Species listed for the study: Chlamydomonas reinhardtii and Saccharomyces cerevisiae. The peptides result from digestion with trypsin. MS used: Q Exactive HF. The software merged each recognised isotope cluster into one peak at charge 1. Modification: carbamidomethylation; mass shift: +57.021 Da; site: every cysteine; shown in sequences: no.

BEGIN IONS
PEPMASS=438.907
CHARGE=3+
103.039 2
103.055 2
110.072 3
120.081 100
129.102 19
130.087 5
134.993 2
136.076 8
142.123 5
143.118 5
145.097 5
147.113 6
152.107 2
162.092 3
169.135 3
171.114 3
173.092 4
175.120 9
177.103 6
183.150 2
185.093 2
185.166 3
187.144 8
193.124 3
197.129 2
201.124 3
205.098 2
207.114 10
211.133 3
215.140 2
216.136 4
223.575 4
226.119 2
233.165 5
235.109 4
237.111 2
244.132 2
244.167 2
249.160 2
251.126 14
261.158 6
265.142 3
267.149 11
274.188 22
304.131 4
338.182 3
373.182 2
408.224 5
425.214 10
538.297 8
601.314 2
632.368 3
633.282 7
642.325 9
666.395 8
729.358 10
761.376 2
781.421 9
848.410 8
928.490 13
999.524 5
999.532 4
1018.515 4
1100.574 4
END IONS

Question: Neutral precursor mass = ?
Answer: It comes to 1313.699 Da, via (m/z − 1.00728) × 3.

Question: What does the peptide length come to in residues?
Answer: Number of residues: 11.

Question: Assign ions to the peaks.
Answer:
120.081,imm. F
136.076,imm. Y
145.097,int. TA-28
173.092,int. TA
175.120,y1
187.144,a2
197.129,b2-18
201.124,int. IS
215.140,b2
216.136,int. DK-28
244.132,int. DK
338.182,y2
425.214,y3
538.297,y4
601.314,y10^2+
666.395,y5
781.421,y6
928.490,y7
999.524,y8
1100.574,y9

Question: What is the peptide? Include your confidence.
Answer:
1. LTTAFDKISYR | 99%

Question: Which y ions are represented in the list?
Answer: y1, y2, y3, y4, y5, y6, y7, y8, y9 and y10.

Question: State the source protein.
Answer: Probable intramembrane protease YKL100C (YKL100C, P34248, Saccharomyces cerevisiae), residues 54 to 64.

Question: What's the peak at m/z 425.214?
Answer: The signal at m/z 425.214 is annotated y3: the last 3 residues (SYR), charge 1+.